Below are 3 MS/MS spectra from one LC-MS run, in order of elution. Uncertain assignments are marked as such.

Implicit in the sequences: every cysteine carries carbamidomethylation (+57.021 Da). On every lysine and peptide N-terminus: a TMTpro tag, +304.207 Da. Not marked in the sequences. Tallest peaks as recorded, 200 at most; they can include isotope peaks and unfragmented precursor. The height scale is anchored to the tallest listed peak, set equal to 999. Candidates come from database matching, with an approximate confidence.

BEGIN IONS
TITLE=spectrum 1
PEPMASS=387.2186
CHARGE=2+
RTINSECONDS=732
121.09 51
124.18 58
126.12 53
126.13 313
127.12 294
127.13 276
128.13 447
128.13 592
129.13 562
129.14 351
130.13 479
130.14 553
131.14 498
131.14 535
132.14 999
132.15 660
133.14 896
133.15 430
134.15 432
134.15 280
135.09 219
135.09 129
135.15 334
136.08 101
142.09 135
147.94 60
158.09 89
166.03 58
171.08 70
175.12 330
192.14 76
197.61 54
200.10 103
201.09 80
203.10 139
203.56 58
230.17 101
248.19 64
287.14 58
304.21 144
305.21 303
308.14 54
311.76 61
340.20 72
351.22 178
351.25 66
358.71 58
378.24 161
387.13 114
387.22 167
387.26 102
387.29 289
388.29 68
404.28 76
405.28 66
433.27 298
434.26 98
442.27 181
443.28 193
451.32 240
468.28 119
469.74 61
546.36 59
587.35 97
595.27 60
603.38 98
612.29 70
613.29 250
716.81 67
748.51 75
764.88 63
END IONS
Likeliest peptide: unknown

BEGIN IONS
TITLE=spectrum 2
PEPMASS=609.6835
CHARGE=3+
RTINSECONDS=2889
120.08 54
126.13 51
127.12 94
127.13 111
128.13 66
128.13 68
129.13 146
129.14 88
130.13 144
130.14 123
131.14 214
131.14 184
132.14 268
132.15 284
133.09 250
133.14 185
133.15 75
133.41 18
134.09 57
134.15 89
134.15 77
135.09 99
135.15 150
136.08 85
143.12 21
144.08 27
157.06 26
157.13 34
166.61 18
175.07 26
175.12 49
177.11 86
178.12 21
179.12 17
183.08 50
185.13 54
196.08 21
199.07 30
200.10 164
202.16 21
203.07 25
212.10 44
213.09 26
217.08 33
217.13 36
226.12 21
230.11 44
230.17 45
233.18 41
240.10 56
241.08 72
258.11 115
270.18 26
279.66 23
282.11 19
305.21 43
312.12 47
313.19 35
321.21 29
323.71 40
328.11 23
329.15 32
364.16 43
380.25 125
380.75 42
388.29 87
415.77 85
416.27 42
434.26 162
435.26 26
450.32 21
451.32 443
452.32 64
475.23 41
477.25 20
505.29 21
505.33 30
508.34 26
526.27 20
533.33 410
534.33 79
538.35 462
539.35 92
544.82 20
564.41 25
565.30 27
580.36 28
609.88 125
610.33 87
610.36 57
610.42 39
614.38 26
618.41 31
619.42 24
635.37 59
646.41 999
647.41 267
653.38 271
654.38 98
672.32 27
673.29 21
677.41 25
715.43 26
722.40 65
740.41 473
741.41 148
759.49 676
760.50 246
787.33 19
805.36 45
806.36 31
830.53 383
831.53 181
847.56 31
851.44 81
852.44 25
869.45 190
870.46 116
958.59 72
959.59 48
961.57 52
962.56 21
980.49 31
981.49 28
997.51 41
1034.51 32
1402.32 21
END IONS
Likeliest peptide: EVILAQESDSK - secure
From protein: TBC1 domain family member 23 (Tbc1d23, Q8K0F1)
Residues: 243-253
Species: Mus musculus
Ions assigned:
* 451.32 = y(1)
* 538.35 = y(2)
* 653.38 = y(3)
* 740.41 = y(4)
* 869.45 = y(5)
* 997.51 = y(6)
* 434.26 = b(1)
* 533.33 = b(2)
* 646.41 = b(3)
* 759.49 = b(4)
* 830.53 = b(5)
* 958.59 = b(6)
* 635.37 = y(3)-18
* 722.40 = y(4)-18
* 851.44 = y(5)-18
* 980.49 = y(6)-17
* 526.27 = y(7)-17^2
* 505.33 = a(2)
* 618.41 = a(3)
* 157.13 = internal LA-28
* 175.07 = internal SD-28
* 185.13 = internal LA
* 199.07 = internal ES-18
* 200.10 = internal AQ
* 203.07 = internal SD
* 217.08 = internal ES
* 230.11 = internal QE-28
* 240.10 = internal QE-18
* 258.11 = internal QE
* 313.19 = internal LAQ
* 329.15 = internal AQE
* 305.21 = intact tag
* 126.13 = reporter
* 127.12 = reporter
* 127.13 = reporter
* 128.13 = reporter
* 128.13 = reporter
* 129.13 = reporter
* 129.14 = reporter
* 130.13 = reporter
* 130.14 = reporter
* 131.14 = reporter
* 131.14 = reporter
* 132.14 = reporter
* 132.15 = reporter
* 133.14 = reporter
* 133.15 = reporter
* 134.15 = reporter
* 134.15 = reporter
* 135.15 = reporter
* 435.26 = b(1) isotope
* 452.32 = y(1) isotope
* 534.33 = b(2) isotope
* 539.35 = y(2) isotope
* 619.42 = a(3) isotope
* 647.41 = b(3) isotope
* 654.38 = y(3) isotope
* 741.41 = y(4) isotope
* 760.50 = b(4) isotope
* 831.53 = b(5) isotope
* 852.44 = y(5)-18 isotope
* 870.46 = y(5) isotope
* 959.59 = b(6) isotope
* 981.49 = y(6)-17 isotope

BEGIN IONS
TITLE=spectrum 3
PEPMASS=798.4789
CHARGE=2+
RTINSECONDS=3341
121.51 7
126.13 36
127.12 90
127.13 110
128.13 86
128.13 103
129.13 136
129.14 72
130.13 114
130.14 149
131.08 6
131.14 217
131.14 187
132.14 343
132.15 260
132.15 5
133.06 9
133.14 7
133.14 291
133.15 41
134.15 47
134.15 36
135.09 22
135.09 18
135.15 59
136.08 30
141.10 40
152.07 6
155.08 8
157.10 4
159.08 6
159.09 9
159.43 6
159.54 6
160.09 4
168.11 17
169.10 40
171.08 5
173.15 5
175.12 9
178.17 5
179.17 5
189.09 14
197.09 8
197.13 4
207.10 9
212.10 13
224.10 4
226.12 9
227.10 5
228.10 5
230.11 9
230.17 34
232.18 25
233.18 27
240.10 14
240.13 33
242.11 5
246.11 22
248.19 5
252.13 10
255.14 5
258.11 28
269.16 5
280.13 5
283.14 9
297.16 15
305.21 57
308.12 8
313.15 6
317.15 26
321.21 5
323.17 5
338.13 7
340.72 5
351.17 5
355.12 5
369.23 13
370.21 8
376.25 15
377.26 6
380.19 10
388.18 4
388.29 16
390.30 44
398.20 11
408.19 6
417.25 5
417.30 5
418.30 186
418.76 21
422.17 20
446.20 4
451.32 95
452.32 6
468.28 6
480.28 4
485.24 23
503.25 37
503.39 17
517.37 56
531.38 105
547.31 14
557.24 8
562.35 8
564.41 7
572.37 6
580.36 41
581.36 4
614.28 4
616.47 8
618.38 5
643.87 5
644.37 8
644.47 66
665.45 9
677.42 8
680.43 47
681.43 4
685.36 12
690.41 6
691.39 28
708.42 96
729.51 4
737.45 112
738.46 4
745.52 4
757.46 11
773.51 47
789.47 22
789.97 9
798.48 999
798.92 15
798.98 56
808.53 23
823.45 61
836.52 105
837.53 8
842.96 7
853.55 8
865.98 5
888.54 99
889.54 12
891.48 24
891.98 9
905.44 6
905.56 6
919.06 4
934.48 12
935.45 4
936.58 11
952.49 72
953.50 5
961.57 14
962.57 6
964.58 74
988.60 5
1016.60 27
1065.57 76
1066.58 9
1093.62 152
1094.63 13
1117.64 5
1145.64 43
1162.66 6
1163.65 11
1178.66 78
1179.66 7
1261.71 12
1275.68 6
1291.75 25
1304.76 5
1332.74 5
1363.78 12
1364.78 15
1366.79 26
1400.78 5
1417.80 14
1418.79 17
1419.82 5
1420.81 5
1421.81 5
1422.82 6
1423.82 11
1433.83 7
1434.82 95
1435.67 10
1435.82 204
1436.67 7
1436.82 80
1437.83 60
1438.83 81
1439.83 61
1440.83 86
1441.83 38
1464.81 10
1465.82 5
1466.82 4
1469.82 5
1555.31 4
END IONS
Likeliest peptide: IILEENEK - uncertain
Ions assigned:
* 451.32 = y(1)
* 580.36 = y(2)
* 823.45 = y(4)
* 952.49 = y(5)
* 1065.57 = y(6)
* 1178.66 = y(7)
* 418.30 = b(1)
* 531.38 = b(2)
* 644.47 = b(3)
* 773.51 = b(4)
* 1016.60 = b(6)
* 1145.64 = b(7)
* 562.35 = y(2)-18
* 934.48 = y(5)-18
* 390.30 = a(1)
* 503.39 = a(2)
* 616.47 = a(3)
* 745.52 = a(4)
* 988.60 = a(6)
* 1117.64 = a(7)
* 789.47 = parent-18^2
* 798.48 = parent^2
* 305.21 = intact tag
* 126.13 = reporter
* 127.12 = reporter
* 127.13 = reporter
* 128.13 = reporter
* 128.13 = reporter
* 129.13 = reporter
* 129.14 = reporter
* 130.13 = reporter
* 130.14 = reporter
* 131.14 = reporter
* 131.14 = reporter
* 132.14 = reporter
* 132.15 = reporter
* 132.15 = reporter
* 133.14 = reporter
* 133.14 = reporter
* 133.15 = reporter
* 134.15 = reporter
* 134.15 = reporter
* 135.15 = reporter
* 452.32 = y(1) isotope
* 581.36 = y(2) isotope
* 789.97 = parent-18^2 isotope
* 798.98 = parent^2 isotope
* 953.50 = y(5) isotope
* 1066.58 = y(6) isotope
* 1179.66 = y(7) isotope

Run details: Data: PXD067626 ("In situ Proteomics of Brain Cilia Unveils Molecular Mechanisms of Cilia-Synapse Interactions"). The analysed material came from Mus musculus. Streptavidin bead enrichment of biotinylated proteins, on-bead trypsin digestion, TMTpro labelling, pooling, high-pH reversed-phase fractionation (6 or 12 fractions); nanoLC on Accucore C18 with FAIMS on Orbitrap Exploris 480 or Ascend, HCD MS2. The protease here was trypsin. Fragmentation type: HCD.